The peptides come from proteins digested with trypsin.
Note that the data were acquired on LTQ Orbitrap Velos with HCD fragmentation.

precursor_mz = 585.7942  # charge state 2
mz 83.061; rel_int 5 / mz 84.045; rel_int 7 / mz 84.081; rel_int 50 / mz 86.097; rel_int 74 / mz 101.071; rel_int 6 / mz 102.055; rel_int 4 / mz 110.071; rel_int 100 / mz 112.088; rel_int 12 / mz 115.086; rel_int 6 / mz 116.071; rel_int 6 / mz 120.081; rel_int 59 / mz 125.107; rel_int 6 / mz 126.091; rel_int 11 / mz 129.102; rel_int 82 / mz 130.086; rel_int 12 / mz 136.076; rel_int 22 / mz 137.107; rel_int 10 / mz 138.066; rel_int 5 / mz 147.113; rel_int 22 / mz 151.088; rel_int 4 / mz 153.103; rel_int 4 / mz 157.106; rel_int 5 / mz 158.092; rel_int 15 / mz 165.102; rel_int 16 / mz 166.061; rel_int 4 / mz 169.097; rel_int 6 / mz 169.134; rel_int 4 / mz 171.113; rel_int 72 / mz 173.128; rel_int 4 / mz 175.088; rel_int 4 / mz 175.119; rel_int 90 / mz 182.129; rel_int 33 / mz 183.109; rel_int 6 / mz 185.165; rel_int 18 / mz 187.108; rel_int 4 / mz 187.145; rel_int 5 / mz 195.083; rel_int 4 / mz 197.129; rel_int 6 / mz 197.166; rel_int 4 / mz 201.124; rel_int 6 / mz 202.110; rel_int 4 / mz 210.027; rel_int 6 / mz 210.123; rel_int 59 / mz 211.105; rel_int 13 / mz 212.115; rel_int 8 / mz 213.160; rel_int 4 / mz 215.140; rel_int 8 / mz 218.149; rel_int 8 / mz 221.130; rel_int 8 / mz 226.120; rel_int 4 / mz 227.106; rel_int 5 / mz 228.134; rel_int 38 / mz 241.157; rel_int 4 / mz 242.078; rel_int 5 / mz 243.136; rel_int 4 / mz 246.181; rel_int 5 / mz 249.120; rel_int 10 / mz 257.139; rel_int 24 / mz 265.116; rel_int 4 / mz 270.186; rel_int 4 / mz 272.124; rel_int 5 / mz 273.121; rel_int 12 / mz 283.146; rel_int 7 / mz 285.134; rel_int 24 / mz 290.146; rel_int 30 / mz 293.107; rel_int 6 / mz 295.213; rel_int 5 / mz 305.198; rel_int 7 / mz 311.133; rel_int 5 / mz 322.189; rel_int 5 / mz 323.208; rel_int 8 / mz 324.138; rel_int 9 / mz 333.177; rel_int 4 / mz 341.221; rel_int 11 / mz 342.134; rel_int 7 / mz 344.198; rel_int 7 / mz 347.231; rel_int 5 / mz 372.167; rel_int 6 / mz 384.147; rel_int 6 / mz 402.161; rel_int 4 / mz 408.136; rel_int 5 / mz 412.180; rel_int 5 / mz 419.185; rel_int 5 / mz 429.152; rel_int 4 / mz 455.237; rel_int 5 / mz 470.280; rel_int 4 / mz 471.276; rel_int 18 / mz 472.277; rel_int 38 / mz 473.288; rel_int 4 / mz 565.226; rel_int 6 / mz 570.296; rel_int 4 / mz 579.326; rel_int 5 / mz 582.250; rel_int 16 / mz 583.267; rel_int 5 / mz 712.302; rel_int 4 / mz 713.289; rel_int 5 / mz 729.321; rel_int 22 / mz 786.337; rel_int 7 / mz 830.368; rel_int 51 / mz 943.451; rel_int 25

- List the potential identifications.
  (+42.01)-GKITFYEDR - 98%

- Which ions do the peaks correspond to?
  - imm E-H2O, 84.045
- imm K-NH3, 84.081
- imm L/I, 86.097
- imm E, 102.055
- imm R-NH3, 112.088
- imm F, 120.081
- imm Y, 136.076
- y1-NH3, 158.092
- y1, 175.119
- b2-H2O, 210.123
- b2-NH3, 211.105
- b2, 228.134
- y2-NH3, 273.121
- y2, 290.146
- b3-H2O, 323.208
- b3, 341.221
- y3-NH3, 402.161
- y3, 419.185
- y4-NH3, 565.226
- y4, 582.250
- y5, 729.321
- y6, 830.368
- y7, 943.451

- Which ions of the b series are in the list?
  b2 and b3.

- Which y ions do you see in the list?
  y1, y2, y3, y4, y5, y6 and y7.

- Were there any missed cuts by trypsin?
  1 left uncut: after K2.

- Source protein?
  Gamma-crystallin A (Cryga, P04345), residues 2 to 10; the same sequence is also encoded elsewhere (other genes: 3).